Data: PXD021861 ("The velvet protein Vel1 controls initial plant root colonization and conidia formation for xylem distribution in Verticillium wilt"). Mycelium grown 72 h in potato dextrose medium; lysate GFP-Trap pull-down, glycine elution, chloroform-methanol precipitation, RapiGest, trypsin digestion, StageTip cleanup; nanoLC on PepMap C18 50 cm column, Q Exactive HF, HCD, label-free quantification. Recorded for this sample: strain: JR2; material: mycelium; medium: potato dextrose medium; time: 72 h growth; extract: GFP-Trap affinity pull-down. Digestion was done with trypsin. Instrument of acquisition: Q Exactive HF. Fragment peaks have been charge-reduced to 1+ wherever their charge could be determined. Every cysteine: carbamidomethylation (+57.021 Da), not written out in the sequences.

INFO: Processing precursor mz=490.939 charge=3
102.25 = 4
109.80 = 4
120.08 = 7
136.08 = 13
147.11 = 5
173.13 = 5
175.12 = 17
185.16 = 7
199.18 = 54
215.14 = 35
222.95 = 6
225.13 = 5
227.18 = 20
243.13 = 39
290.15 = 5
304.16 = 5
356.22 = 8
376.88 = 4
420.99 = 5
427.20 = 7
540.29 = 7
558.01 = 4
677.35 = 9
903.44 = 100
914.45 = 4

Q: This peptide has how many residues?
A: 12 amino acid residues.

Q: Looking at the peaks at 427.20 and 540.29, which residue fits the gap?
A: Measured gap 113.09 versus residue mass 113.08: a match to leucine or isoleucine (L/I).

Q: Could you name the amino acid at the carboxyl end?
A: Arginine, symbol R.

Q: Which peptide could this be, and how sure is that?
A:
#1 LLELVPEHIHDR 99%

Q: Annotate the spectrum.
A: 175.12 -> y1, 290.15 -> y2, 427.20 -> y3, 540.29 -> y4, 677.35 -> y5, 903.44 -> y7, 227.18 -> b2, 356.22 -> b3, 199.18 -> a2, 215.14 -> internal-LE-28, 225.13 -> internal-LE-18, 243.13 -> internal-LE

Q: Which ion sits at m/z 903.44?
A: m/z: 903.44 | Ion: y7 | Description: the last 7 residues (PEHIHDR), charge 1+

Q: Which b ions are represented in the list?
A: b2 and b3.